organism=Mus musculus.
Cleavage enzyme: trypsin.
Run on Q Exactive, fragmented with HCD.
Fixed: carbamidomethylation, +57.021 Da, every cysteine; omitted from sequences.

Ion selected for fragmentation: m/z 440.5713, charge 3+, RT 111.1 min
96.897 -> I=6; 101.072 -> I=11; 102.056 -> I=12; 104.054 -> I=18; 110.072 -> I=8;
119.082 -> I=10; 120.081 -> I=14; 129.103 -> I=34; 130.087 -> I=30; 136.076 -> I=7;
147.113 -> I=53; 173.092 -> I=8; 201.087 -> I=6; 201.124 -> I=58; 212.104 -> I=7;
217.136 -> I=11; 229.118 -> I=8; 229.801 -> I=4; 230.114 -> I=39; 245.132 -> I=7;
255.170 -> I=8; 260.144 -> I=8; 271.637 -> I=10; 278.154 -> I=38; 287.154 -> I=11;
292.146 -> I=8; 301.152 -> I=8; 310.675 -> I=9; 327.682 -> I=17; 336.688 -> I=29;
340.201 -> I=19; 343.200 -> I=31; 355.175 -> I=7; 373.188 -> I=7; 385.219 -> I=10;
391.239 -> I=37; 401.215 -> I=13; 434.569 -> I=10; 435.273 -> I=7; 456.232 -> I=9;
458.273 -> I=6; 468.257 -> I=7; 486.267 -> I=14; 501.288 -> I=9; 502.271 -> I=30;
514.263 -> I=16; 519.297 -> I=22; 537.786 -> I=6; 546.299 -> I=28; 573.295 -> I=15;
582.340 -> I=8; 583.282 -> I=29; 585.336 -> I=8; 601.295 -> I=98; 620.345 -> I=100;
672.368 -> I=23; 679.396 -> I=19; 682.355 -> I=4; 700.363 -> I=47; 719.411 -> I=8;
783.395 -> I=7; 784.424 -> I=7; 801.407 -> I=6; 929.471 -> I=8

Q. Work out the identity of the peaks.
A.
- immonium Q, 101.072
- immonium E, 102.056
- immonium M, 104.054
- y1-H2O, 129.103
- y1-NH3, 130.087
- y1, 147.113
- a2, 201.124
- internal TQ-H2O, 212.104
- internal IM-CO, 217.136
- b2, 229.118
- internal TQ, 230.114
- internal IM, 245.132
- y2-H2O, 260.144
- y2, 278.154
- b5-H2O^2+, 292.146
- b5^2+, 301.152
- y5^2+, 310.675
- internal TQI, 343.200
- b3, 385.219
- y3, 391.239
- p-H2O^3+, 434.569
- b8-H2O^2+, 456.232
- a4, 486.267
- y4-H2O, 501.288
- y4-NH3, 502.271
- b4, 514.263
- y4, 519.297
- y9-NH3^2+, 537.786
- y9^2+, 546.299
- b5-H2O, 583.282
- b5, 601.295
- y5, 620.345
- a6, 672.368
- b6-H2O, 682.355
- b6, 700.363
- y6, 719.411
- b7-H2O, 783.395
- b7, 801.407
- b8, 929.471

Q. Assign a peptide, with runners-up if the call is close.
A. DIRESVTQIMK (confidence 99%)

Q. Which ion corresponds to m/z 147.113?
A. Assignment for m/z 147.113: y1, i.e. the last residue (K), charge 1+.